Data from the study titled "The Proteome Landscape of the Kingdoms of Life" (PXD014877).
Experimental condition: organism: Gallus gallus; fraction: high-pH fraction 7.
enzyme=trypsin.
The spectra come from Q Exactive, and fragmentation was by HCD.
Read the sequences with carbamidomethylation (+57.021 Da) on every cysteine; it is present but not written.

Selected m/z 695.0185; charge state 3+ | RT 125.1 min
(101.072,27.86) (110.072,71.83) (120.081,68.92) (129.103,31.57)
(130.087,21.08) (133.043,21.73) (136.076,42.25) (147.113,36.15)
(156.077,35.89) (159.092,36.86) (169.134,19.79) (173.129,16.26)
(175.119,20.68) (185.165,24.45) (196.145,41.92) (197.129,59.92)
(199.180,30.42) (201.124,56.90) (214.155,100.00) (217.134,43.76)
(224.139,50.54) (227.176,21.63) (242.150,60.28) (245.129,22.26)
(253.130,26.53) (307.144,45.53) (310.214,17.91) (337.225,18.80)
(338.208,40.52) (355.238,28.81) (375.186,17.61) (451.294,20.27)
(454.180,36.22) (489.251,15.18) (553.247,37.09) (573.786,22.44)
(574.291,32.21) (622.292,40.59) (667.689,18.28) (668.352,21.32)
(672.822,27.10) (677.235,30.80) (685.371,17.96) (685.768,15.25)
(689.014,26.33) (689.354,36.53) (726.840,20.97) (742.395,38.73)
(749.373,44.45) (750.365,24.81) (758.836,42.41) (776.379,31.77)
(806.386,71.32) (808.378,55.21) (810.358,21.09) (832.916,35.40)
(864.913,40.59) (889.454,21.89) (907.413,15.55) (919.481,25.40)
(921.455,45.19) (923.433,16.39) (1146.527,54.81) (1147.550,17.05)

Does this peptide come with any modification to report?
Yes, report oxidation on M16.

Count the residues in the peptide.
Peptide length = 18 residues.

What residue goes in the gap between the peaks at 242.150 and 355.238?
The match is leucine or isoleucine (L/I): gap 113.088, residue mass 113.084.

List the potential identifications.
QLILVGDHCQLGPVVM[+15.9949]CK (0.99)

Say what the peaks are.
{"y1 +K": 147.113, "y2 +C": 307.144, "y3 +M[+15.9949]": 454.180, "y4 +V": 553.247, "y6 +PV": 749.373, "y6²⁺": 375.186, "y7 +G": 806.386, "y8 +L": 919.481, "y11²⁺ +HCQ": 672.822, "y13²⁺ +GD": 758.836, "y14²⁺ +V": 808.378, "y15²⁺ +L": 864.913, "y16²⁺ +I": 921.455, "b2 +QL": 242.150, "b3 +I": 355.238, "y1-H2O": 129.103, "y1-NH3": 130.087, "y4-CH4SO": 489.251, "y6-CH4SO": 685.371, "y7-CH4SO": 742.395, "y13-CH4SO²⁺": 726.840, "y14-CH4SO²⁺": 776.379, "y15-CH4SO²⁺": 832.916, "y16-CH4SO²⁺": 889.454, "b2-H2O": 224.139, "b3-H2O": 337.225, "b3-NH3": 338.208, "b4-NH3": 451.294, "b10-NH3": 1147.550, "b10-H2O²⁺": 573.786, "b10-NH3²⁺": 574.291, "a1": 101.072, "a2": 214.155, "precursor-H2O³⁺": 689.014, "precursor-NH3³⁺": 689.354, "int(PV-CO)": 169.134, "int(PV)": 197.129, "int(LI-CO)": 199.180, "int(LI)": 227.176, "H immonium": 110.072, "C(cam) immonium": 133.043}

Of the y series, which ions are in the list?
y1, y2, y3, y4, y6, y7, y8, y11, y13, y14, y15 and y16.

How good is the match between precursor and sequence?
The error is -4.2 ppm, given a calculated m/z of 695.0214.